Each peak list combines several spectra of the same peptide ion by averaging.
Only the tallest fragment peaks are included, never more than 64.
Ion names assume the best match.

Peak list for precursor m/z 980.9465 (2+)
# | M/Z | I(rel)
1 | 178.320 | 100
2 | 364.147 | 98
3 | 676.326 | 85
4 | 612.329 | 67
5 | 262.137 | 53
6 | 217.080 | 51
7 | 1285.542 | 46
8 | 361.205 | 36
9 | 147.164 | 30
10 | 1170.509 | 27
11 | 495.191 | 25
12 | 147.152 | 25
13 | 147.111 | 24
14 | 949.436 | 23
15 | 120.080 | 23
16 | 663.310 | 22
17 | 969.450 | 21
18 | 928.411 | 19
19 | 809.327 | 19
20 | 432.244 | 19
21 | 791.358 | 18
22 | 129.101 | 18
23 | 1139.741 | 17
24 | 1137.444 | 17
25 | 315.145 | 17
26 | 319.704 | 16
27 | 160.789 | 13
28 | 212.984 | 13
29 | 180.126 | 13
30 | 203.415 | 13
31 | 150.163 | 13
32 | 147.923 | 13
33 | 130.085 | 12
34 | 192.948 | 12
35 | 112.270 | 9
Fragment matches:
y1: 147.111
y2: 262.137
y3: 361.205
y4: 432.244
y6: 676.326
b2: 217.080
b3: 364.147
b5: 663.310
b6: 791.358
b7: 928.411
b9: 1170.509
b10: 1285.542
y1-H2O: 129.101
y1-NH3: 130.085
y6-CH4SO: 612.329
y9-CH4SO: 969.450
internal WQ: 315.145
internal HNQD: 495.191
imm(F): 120.080
Possible peptides: {"SEFLWQHNQDPM[Oxidation]AVDK": "99%"}
Modifications: oxidation on M12; Elemental formula: C86H125N23O28S; Monoisotopic mass: 1959.8785 Da; Intensity explained: 66%; Bonds covered: 11 of 15; Organism: Escherichia coli; Residues whose order the peaks leave open: S1-E2, L4-W5, N8-Q9, P11-M12

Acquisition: Source species: Escherichia coli. The spectra were recorded with HCD fragmentation.